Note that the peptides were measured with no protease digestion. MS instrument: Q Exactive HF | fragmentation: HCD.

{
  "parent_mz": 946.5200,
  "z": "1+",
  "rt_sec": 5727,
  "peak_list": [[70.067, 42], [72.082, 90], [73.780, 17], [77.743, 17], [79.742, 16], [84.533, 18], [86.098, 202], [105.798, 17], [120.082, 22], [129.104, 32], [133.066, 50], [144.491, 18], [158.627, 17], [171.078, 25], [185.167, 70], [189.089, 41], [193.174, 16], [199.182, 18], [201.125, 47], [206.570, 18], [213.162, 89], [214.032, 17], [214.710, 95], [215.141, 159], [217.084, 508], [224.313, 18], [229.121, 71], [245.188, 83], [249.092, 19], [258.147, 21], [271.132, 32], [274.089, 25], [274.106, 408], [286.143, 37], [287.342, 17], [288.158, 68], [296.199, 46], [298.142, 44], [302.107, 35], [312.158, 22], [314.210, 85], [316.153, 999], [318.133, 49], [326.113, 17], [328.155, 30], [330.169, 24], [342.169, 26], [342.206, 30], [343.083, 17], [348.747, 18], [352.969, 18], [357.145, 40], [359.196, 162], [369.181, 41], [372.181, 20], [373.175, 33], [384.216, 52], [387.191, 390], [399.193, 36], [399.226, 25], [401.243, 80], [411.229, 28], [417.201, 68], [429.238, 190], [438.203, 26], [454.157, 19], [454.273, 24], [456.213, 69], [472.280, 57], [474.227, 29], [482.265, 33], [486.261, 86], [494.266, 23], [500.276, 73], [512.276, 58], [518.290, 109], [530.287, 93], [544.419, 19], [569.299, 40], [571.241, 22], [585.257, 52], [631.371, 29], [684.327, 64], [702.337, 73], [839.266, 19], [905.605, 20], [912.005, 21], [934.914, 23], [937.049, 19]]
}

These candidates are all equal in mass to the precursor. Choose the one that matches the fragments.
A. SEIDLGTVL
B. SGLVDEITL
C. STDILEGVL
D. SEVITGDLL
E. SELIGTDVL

D - SEVITGDLL. Matched b and y ion counts: 2 for A, 1 for B, 3 for C, 8 for D and 3 for E.

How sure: strong
Fragment matches: 245.188 = y2+ +LL; 518.290 = y5+ +TGD; 631.371 = y6+ +I; 217.084 = b2+ +SE; 316.153 = b3+ +V; 429.238 = b4+ +I; 530.287 = b5+ +T; 702.337 = b7+ +GD; 342.206 = y3-H2O+; 399.226 = y4-H2O+; 500.276 = y5-H2O+; 411.229 = b4-H2O+; 512.276 = b5-H2O+; 569.299 = b6-H2O+; 684.327 = b7-H2O+; 189.089 = a2+; 288.158 = a3+; 401.243 = a4+; 185.167 = internal-VI-CO; 201.125 = internal-EV-CO; 213.162 = internal-VI; 215.141 = internal-IT; 229.121 = internal-EV; 274.106 = internal-TGD; 286.143 = internal-GDL; 296.199 = internal-VIT-H2O; 314.210 = internal-VIT; 387.191 = internal-ITGD; 72.082 = imm. V; 86.098 = imm. L/I